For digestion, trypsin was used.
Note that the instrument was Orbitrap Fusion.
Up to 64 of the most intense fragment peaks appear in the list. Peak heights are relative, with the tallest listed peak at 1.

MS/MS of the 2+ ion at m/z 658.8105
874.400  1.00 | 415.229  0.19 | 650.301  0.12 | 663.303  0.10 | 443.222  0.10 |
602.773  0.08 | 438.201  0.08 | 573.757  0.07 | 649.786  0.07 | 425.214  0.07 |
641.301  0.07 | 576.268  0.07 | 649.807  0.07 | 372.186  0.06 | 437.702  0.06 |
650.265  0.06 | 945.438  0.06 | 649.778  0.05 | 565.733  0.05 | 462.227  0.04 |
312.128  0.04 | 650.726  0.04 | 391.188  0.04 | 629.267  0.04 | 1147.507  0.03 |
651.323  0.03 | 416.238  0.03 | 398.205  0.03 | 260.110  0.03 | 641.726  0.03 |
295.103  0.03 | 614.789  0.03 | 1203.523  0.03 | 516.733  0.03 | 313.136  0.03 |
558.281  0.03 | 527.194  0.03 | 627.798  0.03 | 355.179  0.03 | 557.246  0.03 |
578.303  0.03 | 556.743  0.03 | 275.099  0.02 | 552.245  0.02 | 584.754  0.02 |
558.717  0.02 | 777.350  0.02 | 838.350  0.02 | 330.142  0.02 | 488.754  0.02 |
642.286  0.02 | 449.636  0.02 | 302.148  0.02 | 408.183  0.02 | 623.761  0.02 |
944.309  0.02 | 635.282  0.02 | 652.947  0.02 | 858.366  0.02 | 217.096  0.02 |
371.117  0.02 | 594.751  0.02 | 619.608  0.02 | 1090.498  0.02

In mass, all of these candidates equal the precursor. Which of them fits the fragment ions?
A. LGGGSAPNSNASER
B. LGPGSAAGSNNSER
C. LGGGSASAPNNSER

The peptide is LGGGSAPNSNASER (A). The b and y ions that match come to 13 for A, 3 for B and 9 for C.

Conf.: 99%
Assignments: 391.188 [y(3)], 462.227 [y(4)], 576.268 [y(5)], 663.303 [y(6)], 777.350 [y(7)], 874.400 [y(8)], 437.702 [y(8)^2], 945.438 [y(9)], 516.733 [y(10)^2], 573.757 [y(12)^2], 1203.523 [y(13)], 372.186 [b(5)], 443.222 [b(6)], 425.214 [b(6)-H2O], 838.350 [b(10)-NH3], 415.229 [a(6)], 649.807 [precursor-H2O^2], 650.301 [precursor-NH3^2]